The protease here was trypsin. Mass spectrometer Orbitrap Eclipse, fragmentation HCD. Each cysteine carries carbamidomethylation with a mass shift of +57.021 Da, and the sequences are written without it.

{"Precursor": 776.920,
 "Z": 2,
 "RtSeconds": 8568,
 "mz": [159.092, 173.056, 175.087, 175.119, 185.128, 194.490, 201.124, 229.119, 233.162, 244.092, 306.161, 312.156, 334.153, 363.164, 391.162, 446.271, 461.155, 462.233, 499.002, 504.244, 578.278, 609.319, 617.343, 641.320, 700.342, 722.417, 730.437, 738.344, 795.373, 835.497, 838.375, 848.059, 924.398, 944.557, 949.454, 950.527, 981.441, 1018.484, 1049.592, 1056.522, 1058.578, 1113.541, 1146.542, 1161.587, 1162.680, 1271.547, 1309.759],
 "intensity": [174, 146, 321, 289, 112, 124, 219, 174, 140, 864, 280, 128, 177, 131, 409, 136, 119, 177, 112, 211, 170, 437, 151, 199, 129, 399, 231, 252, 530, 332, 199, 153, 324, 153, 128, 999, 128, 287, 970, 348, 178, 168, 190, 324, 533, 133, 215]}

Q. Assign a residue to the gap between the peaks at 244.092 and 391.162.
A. For a gap of 147.070, the match is phenylalanine (F), with residue mass 147.068.

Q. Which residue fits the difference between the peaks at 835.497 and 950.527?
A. Gap of 115.030 observed, consistent with residue mass 115.027 for aspartate (D).

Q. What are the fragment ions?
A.
b2	173.056
y1	175.119
int AL	185.128
int DI-CO	201.124
int DI	229.119
b3	244.092
a4	363.164
b4	391.162
y4	446.271
b5	504.244
y6	722.417
y7	835.497
y8	950.527
y9	1049.592
y10	1162.680
y11	1309.759

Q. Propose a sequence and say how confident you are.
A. DGAFLVDILYSALR, near certain, 99%
Looks chimeric with: AFVHWYVGEGMEEGEFSEAR [z=3] - y4 462.233, b5 641.320, y6 738.344, y8 924.398